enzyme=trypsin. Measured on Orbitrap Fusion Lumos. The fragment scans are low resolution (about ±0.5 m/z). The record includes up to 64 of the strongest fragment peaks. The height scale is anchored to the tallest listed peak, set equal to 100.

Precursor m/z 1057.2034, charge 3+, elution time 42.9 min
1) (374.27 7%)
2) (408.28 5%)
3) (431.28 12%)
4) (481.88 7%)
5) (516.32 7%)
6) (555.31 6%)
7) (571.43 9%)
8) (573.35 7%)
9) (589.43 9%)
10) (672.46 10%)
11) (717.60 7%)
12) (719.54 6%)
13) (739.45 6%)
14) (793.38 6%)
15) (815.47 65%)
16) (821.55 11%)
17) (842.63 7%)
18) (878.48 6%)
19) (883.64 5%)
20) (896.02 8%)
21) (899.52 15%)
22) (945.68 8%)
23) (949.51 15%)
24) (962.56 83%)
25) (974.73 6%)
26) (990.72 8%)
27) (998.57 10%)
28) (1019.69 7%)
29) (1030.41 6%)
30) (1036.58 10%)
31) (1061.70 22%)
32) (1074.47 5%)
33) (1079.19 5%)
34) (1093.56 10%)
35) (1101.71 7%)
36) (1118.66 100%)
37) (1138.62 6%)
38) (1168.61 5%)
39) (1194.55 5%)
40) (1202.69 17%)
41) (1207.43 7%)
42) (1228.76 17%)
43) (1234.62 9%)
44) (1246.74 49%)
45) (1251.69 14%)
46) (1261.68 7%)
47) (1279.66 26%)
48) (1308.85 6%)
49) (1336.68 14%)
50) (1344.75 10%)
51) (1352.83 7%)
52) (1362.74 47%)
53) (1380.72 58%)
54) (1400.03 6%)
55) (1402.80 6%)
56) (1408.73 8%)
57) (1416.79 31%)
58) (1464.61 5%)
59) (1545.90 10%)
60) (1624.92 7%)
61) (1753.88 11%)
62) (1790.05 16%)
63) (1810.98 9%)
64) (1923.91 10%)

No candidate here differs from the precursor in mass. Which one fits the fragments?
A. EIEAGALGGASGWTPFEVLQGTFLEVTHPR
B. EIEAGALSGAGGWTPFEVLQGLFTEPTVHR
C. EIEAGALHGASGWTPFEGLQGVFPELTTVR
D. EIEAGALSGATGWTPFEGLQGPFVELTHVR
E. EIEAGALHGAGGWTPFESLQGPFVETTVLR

Option C.

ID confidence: 99%
Peak assignments: 408.28 is y7 2+, 481.88 is y8 2+, 571.43 is y5-H2O or b6, 589.43 is y5, 739.45 is b15 2+, 793.38 is a8, 815.47 is y7, 821.55 is b8, 878.48 is b9, 949.51 is b10, 962.56 is y8, 1036.58 is b11, 1061.70 is y9, 1093.56 is b12, 1101.71 is y10-NH3, 1118.66 is y10, 1228.76 is y11-H2O, 1234.62 is y23-H2O 2+, 1246.74 is y11, 1251.69 is a13, 1261.68 is b13-H2O, 1279.66 is b13, 1362.74 is b14-H2O, 1380.72 is b14, 1400.03 is y27 2+, 1416.79 is y13, 1464.61 is y28 2+, 1545.90 is y14, 1624.92 is b16, 1753.88 is b17, 1790.05 is y16, 1810.98 is b18, 1923.91 is b19